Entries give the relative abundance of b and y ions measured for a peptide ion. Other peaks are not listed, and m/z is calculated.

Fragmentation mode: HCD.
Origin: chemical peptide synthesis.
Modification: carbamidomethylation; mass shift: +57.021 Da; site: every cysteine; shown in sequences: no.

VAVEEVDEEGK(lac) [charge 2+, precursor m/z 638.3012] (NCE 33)
171.1128 999 b2
270.1812 182 b3
534.2406 82 y4
553.2484 42 y9(2+)
649.2675 169 y5
748.3359 187 y6
877.3785 285 y7
1006.4211 933 y8
1105.4895 561 y9
1176.5266 332 y10

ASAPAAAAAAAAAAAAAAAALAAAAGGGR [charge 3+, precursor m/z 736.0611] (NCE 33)
159.0764 43 b2
175.1190 185 y1
230.1135 47 b3
289.1619 97 y3
327.1663 52 b4
346.1833 461 y4
398.2034 81 b5
417.2205 430 y5
443.2487 71 y11(2+)
469.2405 111 b6
488.2576 539 y6
540.2776 131 b7
559.2947 870 y7
611.3148 97 b8
630.3318 999 y8
682.3519 77 b9
743.4158 687 y9
753.3890 46 b10
814.4530 679 y10
824.4261 63 b11
885.4901 614 y11
895.4632 74 b12
956.5272 461 y12
966.5003 50 b13
1027.5643 258 y13
1098.6014 188 y14
1169.6385 102 y15
1240.6757 98 y16

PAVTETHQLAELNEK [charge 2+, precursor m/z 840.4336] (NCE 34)
147.1128 899 y1
169.0972 999 b2
268.1656 652 b3
276.1554 467 y2
390.1983 355 y3
503.2824 450 y4
1081.5636 642 y9
1177.5848 695 b11
1182.6113 683 y10

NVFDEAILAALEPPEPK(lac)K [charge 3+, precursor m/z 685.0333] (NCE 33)
147.1128 27 y1
214.1186 132 b2
335.6921 76 y5(2+)
347.2289 32 y2
361.1870 26 b3
384.2185 334 y6(2+)
444.2816 424 y3
476.2140 15 b4
573.3243 19 y4
605.2566 30 b5
670.3770 183 y5
676.2937 111 b6
767.4298 999 y6
789.3777 154 b7
896.4724 74 y7
902.4618 67 b8
973.4989 65 b9
1009.5565 49 y8
1044.5360 40 b10
1080.5935 57 y9
1151.6306 46 y10
1264.7147 27 y11
1377.7988 6 y12

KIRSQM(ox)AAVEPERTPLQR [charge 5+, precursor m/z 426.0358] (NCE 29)
175.1190 70 y1
254.1427 20 b6(3+)
303.1775 50 y2
307.1927 30 b5(2+)
332.8577 140 y8(3+)
380.7104 80 b6(2+)
385.7352 50 y6(2+)
416.2289 230 b7(2+)
450.2565 80 y7(2+)
451.7475 360 b8(2+)
498.7829 999 y8(2+)
501.2817 190 b9(2+)
513.3143 40 y4
563.3042 80 y9(2+)
565.8030 20 b10(2+)
612.8384 40 y10(2+)
614.3621 20 y5
831.4506 10 b7
902.4877 20 b8

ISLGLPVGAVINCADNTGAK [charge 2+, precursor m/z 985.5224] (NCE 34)
147.1128 184 y1
201.1234 383 b2
218.1499 87 y2
275.1714 99 y3
314.2074 158 b3
371.2289 728 b4
376.2191 111 y4
484.3130 74 b5
490.2620 245 y5
605.2889 138 y6
676.3260 114 y7
743.8696 167 y15(2+)
836.3567 226 y8
950.3996 446 y9
1063.4836 513 y10
1162.5521 297 y11
1233.5892 112 y12
1290.6107 612 y13
1389.6791 149 y14
1486.7318 999 y15

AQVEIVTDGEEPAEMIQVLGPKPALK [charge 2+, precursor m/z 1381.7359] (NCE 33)
147.1128 70 y1
200.1030 999 b2
260.1969 42 y2
299.1714 612 b3
428.2140 917 b4
428.2867 554 y4
541.2980 523 b5
640.3665 144 b6
653.4344 248 y6
710.4559 650 y7
741.4141 73 b7
796.4656 46 y15(2+)
823.5400 384 y8
913.4625 77 b9
922.6084 209 y9
1050.6670 110 y10
1163.7511 137 y11
1294.7915 98 y12
1423.8341 92 y13
1591.9241 398 y15
1720.9666 124 y16
1907.0306 97 y18

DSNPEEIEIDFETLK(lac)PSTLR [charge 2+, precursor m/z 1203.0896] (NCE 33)
175.1190 125 y1
203.0663 21 b2
288.2030 38 y2
317.1092 51 b3
389.2507 33 y3
414.1619 32 b4
476.2827 20 y4
543.2045 53 b5
573.3355 999 y5
672.2471 114 b6
773.4516 369 y6
785.3312 84 b7
886.5356 106 y7
914.3738 84 b8
987.5833 230 y8
1027.4579 25 b9
1116.6259 166 y9
1263.6943 329 y10
1378.7213 519 y11
1491.8053 320 y12
1620.8479 423 y13
1733.9320 174 y14
1862.9746 37 y15

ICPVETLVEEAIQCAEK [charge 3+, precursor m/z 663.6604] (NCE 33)
147.1128 302 y1
274.1220 686 b2
276.1554 249 y2
347.1925 231 y3
410.2051 91 y7(2+)
470.2432 196 b4
507.2232 982 y4
599.2858 163 b5
635.2817 877 y5
700.3334 742 b6
748.3658 999 y6
813.4175 729 b7
819.4029 886 y7
912.4859 141 b8
948.4455 785 y8
1077.4882 998 y9
1176.5565 348 y10
1519.7308 91 y13

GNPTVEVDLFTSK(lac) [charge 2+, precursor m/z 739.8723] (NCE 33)
172.0717 111 b2
219.1339 937 y1
306.1660 999 y2
370.1721 65 b4
407.2137 371 y3
469.2405 134 b5
554.2820 203 y4
598.2831 97 b6
697.3515 85 b7
925.4625 62 b9

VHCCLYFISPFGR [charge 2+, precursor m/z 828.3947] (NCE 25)
232.1404 10 y2
237.1346 649 b2
379.2088 10 y3
397.1653 220 b3
476.2616 170 y4
557.1959 60 b4
563.2936 350 y5
670.2800 150 b5
676.3777 130 y6
710.3311 50 y11(2+)
778.8605 659 y12(2+)
823.4461 260 y7
833.3433 200 b6
980.4117 130 b7
986.5094 260 y8
1093.4957 200 b8
1099.5935 120 y9
1180.5278 80 b9
1259.6241 280 y10
1419.6548 999 y11